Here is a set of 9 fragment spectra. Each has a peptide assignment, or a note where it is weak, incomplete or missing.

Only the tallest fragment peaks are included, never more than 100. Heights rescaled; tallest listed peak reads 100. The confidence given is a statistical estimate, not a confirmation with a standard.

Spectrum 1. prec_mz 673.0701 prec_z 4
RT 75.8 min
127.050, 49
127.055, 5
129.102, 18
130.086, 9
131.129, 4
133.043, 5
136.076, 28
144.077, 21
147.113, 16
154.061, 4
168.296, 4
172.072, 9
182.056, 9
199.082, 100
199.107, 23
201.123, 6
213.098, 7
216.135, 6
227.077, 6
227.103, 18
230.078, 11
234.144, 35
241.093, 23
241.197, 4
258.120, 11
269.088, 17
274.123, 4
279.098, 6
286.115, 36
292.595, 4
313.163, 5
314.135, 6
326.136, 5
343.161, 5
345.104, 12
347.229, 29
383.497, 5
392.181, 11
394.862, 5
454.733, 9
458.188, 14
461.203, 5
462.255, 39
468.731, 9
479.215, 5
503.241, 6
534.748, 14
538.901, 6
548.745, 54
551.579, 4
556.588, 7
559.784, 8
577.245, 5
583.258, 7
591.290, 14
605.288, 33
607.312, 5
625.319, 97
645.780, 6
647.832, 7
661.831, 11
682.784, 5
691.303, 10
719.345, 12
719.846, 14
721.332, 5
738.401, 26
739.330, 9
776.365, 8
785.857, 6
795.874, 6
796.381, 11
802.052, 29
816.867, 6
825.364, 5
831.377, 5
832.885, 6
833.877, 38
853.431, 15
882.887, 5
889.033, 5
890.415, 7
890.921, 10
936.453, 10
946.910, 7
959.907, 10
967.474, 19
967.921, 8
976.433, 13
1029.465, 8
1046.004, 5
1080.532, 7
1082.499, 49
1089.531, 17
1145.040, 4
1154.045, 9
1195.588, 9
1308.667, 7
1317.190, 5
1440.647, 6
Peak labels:
  147.11 y1
  234.14 y2
  347.23 y3
  462.26 y4
  625.32 y5
  313.16 y5(2+)
  738.40 y6
  853.43 y7
  967.47 y8
  1082.50 y9
  1195.59 y10
  1308.67 y11
  1046.00 y17(2+)
  1089.53 y18(2+)
  1154.05 y19(2+)
  802.05 y20(3+)
  172.07 b1
  286.12 b2
  691.30 b11(2+)
  461.20 b11(3+)
  976.43 b16(2+)
  129.10 y1-18
  130.09 y1-17
  216.14 y2-18
  607.31 y5-18
  1080.53 y18-18(2+)
  1145.04 y19-18(2+)
  269.09 b2-17
  682.78 b11-17(2+)
  739.33 b12-17(2+)
  795.87 b13-17(2+)
  967.92 b16-17(2+)
  144.08 a1
  258.12 a2
  199.11 internal PE-28
  201.12 internal VT
  227.10 internal PE
  230.08 internal DN
  274.12 internal C[+57.0215]L
  279.10 internal YD
  314.14 internal PES
  343.16 internal IDN
  345.10 internal DND
  392.18 internal DIY
  458.19 internal IDND
  479.22 internal YDLS
  133.04 Imm-C(cam)
  136.08 Imm-Y
  796.38 b13-17(2+) M+1
Suggested sequence: [+57.0215]-NNPESVTREHC[+57.0215]LIDNDIYDLSK
Confidence in the match: 85%
Theoretical neutral mass: 2688.2450 Da

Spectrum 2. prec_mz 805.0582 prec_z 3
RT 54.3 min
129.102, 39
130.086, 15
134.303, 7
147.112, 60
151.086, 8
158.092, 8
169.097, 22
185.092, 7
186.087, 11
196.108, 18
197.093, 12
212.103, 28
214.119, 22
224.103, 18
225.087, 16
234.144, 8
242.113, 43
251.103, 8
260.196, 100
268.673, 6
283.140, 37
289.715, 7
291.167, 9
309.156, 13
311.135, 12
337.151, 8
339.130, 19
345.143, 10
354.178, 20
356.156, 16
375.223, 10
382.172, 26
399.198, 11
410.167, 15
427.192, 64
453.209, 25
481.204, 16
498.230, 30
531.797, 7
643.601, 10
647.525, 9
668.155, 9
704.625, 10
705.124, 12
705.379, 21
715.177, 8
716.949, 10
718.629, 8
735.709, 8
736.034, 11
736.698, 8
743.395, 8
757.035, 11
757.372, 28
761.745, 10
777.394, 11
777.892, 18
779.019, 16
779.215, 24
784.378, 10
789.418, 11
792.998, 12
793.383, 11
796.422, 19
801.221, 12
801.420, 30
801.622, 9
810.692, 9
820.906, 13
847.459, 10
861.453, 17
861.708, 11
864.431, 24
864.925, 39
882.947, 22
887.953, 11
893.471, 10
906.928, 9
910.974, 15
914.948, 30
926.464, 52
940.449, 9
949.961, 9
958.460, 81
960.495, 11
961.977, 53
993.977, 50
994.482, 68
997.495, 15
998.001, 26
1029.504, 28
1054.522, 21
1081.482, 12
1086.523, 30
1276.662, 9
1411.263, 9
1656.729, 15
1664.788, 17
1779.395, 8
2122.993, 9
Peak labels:
  147.11 y1
  260.20 y2
  375.22 y3
  777.39 y14(2+)
  820.91 y15(2+)
  864.43 y16(2+)
  914.95 y17(2+)
  958.46 y18(2+)
  993.98 y19(2+)
  1029.50 y20(2+)
  1086.52 y21(2+)
  757.04 y22(3+)
  242.11 b2
  356.16 b3
  427.19 b4
  498.23 b5
  129.10 y1-18
  130.09 y1-17
  1276.66 y12-64
  882.95 y17-64(2+)
  926.46 y18-64(2+)
  961.98 y19-64(2+)
  997.50 y20-64(2+)
  1054.52 y21-64(2+)
  224.10 b2-18
  339.13 b3-17
  410.17 b4-17
  481.20 b5-17
  214.12 a2
  399.20 a4
  283.14 internal PNA
  354.18 internal PNAA
  757.37 y22(3+) M+1
  777.89 y14(2+) M+1
  864.93 y16(2+) M+1
  994.48 y19(2+) M+1
  998.00 y20-64(2+) M+1
Suggested sequence: [+57.0215]-SPNAASTSSNVTM[+15.9949]TRGAANFDIK
Confidence in the match: 35%

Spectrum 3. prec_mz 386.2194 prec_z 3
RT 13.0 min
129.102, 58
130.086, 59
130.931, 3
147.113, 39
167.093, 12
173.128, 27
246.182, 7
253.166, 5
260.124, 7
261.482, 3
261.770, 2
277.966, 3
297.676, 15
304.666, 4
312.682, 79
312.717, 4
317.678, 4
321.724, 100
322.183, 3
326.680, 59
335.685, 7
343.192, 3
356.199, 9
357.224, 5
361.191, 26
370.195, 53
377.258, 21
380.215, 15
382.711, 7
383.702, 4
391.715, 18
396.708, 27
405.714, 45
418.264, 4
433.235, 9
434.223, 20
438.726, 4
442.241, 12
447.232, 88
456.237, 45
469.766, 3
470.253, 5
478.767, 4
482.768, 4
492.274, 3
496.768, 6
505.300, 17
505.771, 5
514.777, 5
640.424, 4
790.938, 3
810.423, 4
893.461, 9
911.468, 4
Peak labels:
  147.11 y1
  246.18 y2
  418.26 y4
  505.30 y5
  478.77 y8(2+)
  357.22 b3
  326.68 b5(2+)
  370.20 b6(2+)
  810.42 b7
  405.71 b7(2+)
  911.47 b8
  456.24 b8(2+)
  505.77 b9(2+)
  129.10 y1-18
  130.09 y1-17
  391.72 y7-18(2+)
  469.77 y8-18(2+)
  470.25 y8-17(2+)
  317.68 b5-18(2+)
  361.19 b6-18(2+)
  396.71 b7-18(2+)
  893.46 b8-18
  447.23 b8-18(2+)
  496.77 b9-18(2+)
  173.13 a2
  380.22 prec-18(3+)
  260.12 internal SAT
Suggested sequence: SIRTH[+57.0215]SATVK
Confidence in the match: 75%

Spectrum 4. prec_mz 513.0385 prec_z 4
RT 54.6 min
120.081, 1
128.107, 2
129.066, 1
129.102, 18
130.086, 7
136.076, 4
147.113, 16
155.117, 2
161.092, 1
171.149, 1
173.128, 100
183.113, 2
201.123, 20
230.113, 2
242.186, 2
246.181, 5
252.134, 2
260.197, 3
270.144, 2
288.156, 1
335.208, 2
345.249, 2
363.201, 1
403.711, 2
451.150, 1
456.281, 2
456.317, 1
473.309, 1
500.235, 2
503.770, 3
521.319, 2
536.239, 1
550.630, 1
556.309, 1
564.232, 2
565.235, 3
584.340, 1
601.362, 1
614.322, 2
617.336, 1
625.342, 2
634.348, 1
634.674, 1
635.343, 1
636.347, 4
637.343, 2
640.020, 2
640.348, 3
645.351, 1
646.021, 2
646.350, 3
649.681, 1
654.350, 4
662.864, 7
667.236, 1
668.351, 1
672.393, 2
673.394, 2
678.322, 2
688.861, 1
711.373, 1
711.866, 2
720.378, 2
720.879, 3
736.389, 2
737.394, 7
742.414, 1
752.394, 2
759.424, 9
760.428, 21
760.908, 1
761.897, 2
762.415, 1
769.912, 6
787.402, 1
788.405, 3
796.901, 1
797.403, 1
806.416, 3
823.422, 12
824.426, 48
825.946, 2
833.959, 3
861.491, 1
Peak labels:
  147.11 y1
  246.18 y2
  345.25 y3
  173.13 y3(2+)
  473.31 y4
  601.36 y5
  662.86 y11(2+)
  720.38 y12(2+)
  769.91 y13(2+)
  833.96 y14(2+)
  556.31 y14(3+)
  646.02 y17(3+)
  201.12 b2
  270.14 b3
  129.10 y1-18
  130.09 y1-17
  456.28 y4-17
  584.34 y5-17
  654.35 y11-17(2+)
  711.37 y12-18(2+)
  711.87 y12-17(2+)
  760.91 y13-18(2+)
  183.11 b2-18
  252.13 b3-18
  230.11 internal TQ
  242.19 internal IK
  136.08 Imm-Y
  646.35 y17(3+) M+1
  720.88 y12(2+) M+1
Suggested sequence: LSS[-18.0106]IKVDTRYTTTQQVVK
Confidence in the match: 75%
Other possibilities: LS[-18.0106]SIKVDTRYTTTQQVVK (prob. 5%)

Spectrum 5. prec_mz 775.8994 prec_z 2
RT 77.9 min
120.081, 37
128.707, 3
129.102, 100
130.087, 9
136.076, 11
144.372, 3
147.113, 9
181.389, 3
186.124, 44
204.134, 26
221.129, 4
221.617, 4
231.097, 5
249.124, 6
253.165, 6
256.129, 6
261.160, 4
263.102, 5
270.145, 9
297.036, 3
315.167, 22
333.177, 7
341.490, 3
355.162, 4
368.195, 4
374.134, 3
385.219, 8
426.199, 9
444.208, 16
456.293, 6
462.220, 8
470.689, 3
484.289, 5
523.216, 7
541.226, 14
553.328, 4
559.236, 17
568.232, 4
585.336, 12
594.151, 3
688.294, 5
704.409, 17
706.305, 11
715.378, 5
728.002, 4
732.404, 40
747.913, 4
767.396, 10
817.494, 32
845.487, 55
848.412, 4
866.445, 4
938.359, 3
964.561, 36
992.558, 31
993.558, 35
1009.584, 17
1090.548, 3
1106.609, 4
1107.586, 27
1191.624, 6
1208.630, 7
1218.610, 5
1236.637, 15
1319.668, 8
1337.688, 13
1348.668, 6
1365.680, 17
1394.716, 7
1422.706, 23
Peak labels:
  147.11 y1
  204.13 y2
  333.18 y3
  462.22 y4
  559.24 y5
  706.31 y6
  385.22 b3
  484.29 b4
  585.34 b5
  732.40 b6
  845.49 b7
  992.56 b8
  1218.61 b10
  129.10 y1-18
  130.09 y1-17
  186.12 y2-18
  315.17 y3-18
  444.21 y4-18
  541.23 y5-18
  688.29 y6-18
  253.17 b2-17
  368.20 b3-17
  715.38 b6-17
  456.29 a4
  704.41 a6
  817.49 a7
  964.56 a8
  374.13 internal FN[-17.0265]E
  120.08 Imm-F
  993.56 b8 M+1
Suggested sequence: IRDVTFLFN[-17.0265]EEGK
Confidence in the match: 75%

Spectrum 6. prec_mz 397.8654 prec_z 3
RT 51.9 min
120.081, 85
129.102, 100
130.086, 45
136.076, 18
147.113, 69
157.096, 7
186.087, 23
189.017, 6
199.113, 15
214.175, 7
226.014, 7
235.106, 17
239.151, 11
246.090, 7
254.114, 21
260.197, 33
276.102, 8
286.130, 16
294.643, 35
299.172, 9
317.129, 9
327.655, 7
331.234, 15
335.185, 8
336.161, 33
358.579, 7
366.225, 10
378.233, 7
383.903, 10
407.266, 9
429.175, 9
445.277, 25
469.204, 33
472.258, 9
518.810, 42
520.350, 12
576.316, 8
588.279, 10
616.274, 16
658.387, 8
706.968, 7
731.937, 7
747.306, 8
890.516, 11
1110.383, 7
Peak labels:
  147.11 y1
  260.20 y2
  331.23 y3
  445.28 y4
  576.32 y5
  469.20 b4
  235.11 b4(2+)
  616.27 b5
  747.31 b6
  129.10 y1-18
  130.09 y1-17
  239.15 b2-18
  120.08 b2-18(2+)
  588.28 a5
  186.09 internal NA
  246.09 internal MN
  299.17 internal NAI
  317.13 internal MNA
Suggested sequence: QKD[-18.0106]DFMNAIK
Confidence in the match: 55%
Other possibilities: QKDD[-18.0106]FMNAIK (prob. 35%)

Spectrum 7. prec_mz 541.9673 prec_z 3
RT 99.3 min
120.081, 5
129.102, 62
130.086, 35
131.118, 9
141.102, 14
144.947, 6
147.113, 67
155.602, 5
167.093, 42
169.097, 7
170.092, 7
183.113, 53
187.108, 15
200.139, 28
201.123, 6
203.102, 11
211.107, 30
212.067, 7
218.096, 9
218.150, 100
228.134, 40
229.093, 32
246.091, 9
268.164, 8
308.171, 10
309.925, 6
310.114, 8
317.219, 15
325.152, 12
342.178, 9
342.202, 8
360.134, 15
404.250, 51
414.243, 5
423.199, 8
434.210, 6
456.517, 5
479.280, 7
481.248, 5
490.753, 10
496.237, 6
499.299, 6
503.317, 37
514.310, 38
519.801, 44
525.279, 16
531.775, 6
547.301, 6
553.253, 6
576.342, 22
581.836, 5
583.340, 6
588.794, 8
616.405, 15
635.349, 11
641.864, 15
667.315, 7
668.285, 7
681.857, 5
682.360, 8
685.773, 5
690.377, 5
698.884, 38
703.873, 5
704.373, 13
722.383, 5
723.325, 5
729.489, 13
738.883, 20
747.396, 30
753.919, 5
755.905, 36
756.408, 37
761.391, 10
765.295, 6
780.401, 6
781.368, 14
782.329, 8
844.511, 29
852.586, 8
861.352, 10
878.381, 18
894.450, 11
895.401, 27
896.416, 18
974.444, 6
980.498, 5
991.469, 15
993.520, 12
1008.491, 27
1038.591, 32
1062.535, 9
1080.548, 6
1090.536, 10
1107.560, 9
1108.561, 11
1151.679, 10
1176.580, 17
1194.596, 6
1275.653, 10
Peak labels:
  147.11 y1
  218.15 y2
  317.22 y3
  404.25 y4
  503.32 y5
  616.41 y6
  729.49 y7
  844.51 y8
  1038.59 y9
  519.80 y9(2+)
  1151.68 y10
  576.34 y10(2+)
  641.86 y11(2+)
  698.88 y12(2+)
  755.91 y13(2+)
  228.13 b2
  342.18 b3
  895.40 b7
  1008.49 b8
  703.87 b12(2+)
  129.10 y1-18
  130.09 y1-17
  201.12 y2-17
  414.24 y8-17(2+)
  690.38 y12-17(2+)
  747.40 y13-17(2+)
  211.11 b2-17
  325.15 b3-17
  878.38 b7-17
  991.47 b8-17
  496.24 b8-17(2+)
  200.14 a2
  980.50 a8
  169.10 internal VS-18
  187.11 internal VS
  218.10 internal NM-28
  229.09 internal NN
  246.09 internal NM
  308.17 internal LH[+57.0215]
  310.11 internal H[+57.0215]D
  342.20 internal DLI
  360.13 internal NNM
  423.20 internal LH[+57.0215]D
  553.25 internal NMLH[+57.0215]
  756.41 y13(2+) M+1
Suggested sequence: LNNMLH[+57.0215]DLIVSVAK
Confidence in the match: 90%
Theoretical neutral mass: 1622.8814 Da

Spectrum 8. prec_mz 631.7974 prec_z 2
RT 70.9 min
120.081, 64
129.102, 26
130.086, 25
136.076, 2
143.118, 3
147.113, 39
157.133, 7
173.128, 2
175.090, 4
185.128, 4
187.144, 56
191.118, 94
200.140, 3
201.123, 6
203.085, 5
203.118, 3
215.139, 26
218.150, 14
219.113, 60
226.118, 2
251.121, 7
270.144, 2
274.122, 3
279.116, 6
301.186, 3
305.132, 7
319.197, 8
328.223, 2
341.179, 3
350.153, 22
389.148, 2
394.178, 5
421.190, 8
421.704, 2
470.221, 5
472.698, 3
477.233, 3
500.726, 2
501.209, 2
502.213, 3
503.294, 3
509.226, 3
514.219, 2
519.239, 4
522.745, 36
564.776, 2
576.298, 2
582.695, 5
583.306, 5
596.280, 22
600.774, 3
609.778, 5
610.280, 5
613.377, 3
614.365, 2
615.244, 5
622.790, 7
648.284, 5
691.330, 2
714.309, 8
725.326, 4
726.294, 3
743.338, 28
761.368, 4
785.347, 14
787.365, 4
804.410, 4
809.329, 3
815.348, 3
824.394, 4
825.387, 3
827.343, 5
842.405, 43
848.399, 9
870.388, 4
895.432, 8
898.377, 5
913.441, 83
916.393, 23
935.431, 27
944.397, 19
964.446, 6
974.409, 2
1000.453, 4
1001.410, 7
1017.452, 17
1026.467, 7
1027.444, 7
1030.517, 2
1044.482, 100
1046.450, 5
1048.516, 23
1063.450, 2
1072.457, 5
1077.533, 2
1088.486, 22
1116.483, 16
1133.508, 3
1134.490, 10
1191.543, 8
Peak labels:
  147.11 y1
  218.15 y2
  319.20 y3
  470.22 y4
  583.31 y5
  743.34 y6
  842.41 y7
  421.70 y7(2+)
  913.44 y8
  1044.48 y9
  522.75 y9(2+)
  1191.54 y10
  596.28 y10(2+)
  219.11 b2
  350.15 b3
  421.19 b4
  944.40 b8
  1116.48 b10
  129.10 y1-18
  130.09 y1-17
  200.14 y2-18
  201.12 y2-17
  301.19 y3-18
  725.33 y6-18
  824.39 y7-18
  895.43 y8-18
  1026.47 y9-18
  1027.44 b9-18
  191.12 a2
  1088.49 a10
  622.79 prec-18(2+)
  175.09 internal MA-28
  203.09 internal MA
  251.12 internal FM-28
  274.12 internal C[+57.0215]I
  279.12 internal FM
  120.08 Imm-F
Suggested sequence: AFMAVC[+57.0215]IETAK with a sodium ion in place of a proton (+21.982 Da) (unlocalised)
Confidence in the match: 90%

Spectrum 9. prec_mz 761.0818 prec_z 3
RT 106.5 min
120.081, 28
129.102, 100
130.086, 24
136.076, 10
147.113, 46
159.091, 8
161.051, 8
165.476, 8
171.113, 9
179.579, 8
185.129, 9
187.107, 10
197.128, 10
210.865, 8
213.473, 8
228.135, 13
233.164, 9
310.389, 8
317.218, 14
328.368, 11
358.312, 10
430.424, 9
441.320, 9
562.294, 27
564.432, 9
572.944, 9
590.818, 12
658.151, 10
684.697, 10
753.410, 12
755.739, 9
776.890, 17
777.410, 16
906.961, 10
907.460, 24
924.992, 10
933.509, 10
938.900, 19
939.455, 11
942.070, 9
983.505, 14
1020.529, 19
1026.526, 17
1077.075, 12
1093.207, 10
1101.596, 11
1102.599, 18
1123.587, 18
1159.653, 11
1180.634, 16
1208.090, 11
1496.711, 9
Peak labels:
  147.11 y1
  317.22 y3
  777.41 y7
  933.51 y9
  1101.60 y11
  776.89 y16(2+)
  906.96 y18(2+)
  1020.53 y20(2+)
  1077.08 y21(2+)
  1180.63 b11
  590.82 b11(2+)
  129.10 y1-18
  130.09 y1-17
  228.14 internal AGV
  120.08 Imm-F
Suggested sequence: KLNLFIGASVDPAGVTMIDAVK, carrying a sodium ion in place of a proton (+21.982 Da) at an undetermined site
Confidence in the match: 40%

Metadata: Enzyme used for proteolysis: trypsin. Instrument used: Orbitrap Exploris 480. Fragmentation used: HCD.